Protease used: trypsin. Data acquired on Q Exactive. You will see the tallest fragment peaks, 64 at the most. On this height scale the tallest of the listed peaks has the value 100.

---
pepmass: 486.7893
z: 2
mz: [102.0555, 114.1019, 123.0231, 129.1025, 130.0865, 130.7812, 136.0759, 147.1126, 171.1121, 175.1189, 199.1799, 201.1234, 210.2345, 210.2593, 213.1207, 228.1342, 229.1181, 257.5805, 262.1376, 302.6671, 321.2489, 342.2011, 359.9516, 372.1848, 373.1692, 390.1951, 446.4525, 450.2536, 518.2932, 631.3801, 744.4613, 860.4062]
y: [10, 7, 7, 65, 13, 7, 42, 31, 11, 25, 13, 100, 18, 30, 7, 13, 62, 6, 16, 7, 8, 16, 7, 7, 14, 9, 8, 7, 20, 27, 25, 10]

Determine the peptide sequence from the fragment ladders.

The precursor ion at m/z 486.7893 carries charge 2+, so its neutral mass is 971.564 Da.

y series, read from the C-terminus, beginning at water plus a proton (19.018):
y1 147.1126: +128.0948 = K
y2 262.1376: +115.0250 = D
y3 390.1951: +128.0575 = Q
y4 518.2932: +128.0981 = K
y5 631.3801: +113.0869 = L/I
y6 744.4613: +113.0812 = L/I
From the last y ion to the intact peptide (MH+): 228.11 = a gap consistent with D + L/I, or E + V, or M + P

b ions read from the N-terminal end; the starting point is a proton (1.007):
b2 229.1181: +228.1108 = a gap consistent with D + L/I, or E + V, or M + P
b3 342.2011: +113.0830 = L/I

Reading, N- to C-terminus: [228.1108 Da]LLKQDK (unresolved stretches are given as masses). Mass does not tell L from I, so L stands for either.

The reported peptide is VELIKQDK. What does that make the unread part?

VE accounts for the 228.1108 gap (calc. 228.111).
Peptide mass: 971.565 Da (calculated).

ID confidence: confident, 99%
Peaks accounted for: y1 (147.1126), y2 (262.1376), y3 (390.1951), y4 (518.2932), y5 (631.3801), y6 (744.4613), b2 (229.1181), b3 (342.2011), y1-H2O (129.1025), y1-NH3 (130.0865), y3-H2O (372.1848), y3-NH3 (373.1692), a2 (201.1234), E immonium (102.0555)